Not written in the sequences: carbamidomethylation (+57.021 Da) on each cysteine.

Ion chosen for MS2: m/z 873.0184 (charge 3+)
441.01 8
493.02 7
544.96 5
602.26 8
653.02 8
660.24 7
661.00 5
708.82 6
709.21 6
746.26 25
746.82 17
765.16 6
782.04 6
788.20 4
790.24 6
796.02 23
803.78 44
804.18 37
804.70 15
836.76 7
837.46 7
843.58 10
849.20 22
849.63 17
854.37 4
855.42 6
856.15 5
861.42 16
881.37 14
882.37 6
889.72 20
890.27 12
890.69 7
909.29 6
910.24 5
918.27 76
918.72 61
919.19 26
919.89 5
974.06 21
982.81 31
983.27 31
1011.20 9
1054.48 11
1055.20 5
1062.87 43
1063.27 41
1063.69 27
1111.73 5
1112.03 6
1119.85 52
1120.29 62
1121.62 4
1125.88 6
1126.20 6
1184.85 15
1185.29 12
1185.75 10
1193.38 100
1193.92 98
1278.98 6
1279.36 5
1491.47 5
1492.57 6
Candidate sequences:
#1 ACFNCEGGDDGDCYDPNKNPALK (confidence 99%)
Mods: only the fixed ones | Chemical formula: C106H157N31O41S3 | Backbone bonds with an ion: 12 of 22 | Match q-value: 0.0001 | Measured neutral mass: 2616.033 Da | Residues whose order the peaks leave open: G11-D12, C13-D15, P16-K23
Annotated peaks:
493.02 → b4
660.24 → y11²⁺
746.26 → y13²⁺
765.16 → b6-NH3
803.78 → y14²⁺
849.63 → y22³⁺
861.42 → y15²⁺
881.37 → y8
882.37 → y8 13C
889.72 → y16²⁺
918.27 → y17²⁺
974.06 → y18-H2O²⁺ or b17²⁺
982.81 → y18²⁺
1011.20 → b9
1062.87 → y19²⁺
1120.29 → y20²⁺
1126.20 → b10
1184.85 → y21-H2O²⁺ or y21-NH3²⁺
1193.38 → y21²⁺

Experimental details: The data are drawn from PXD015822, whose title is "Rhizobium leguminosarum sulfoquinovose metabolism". Sample species: Rhizobium cf. leguminosarum. Sample details: material: whole cell lysate; treatment: sulfoquinovose. Proteins were proteolysed with trypsin. Instrument: LTQ Orbitrap Elite (fragmentation by CID). Fragment masses are of low resolution, good to about 0.5 m/z.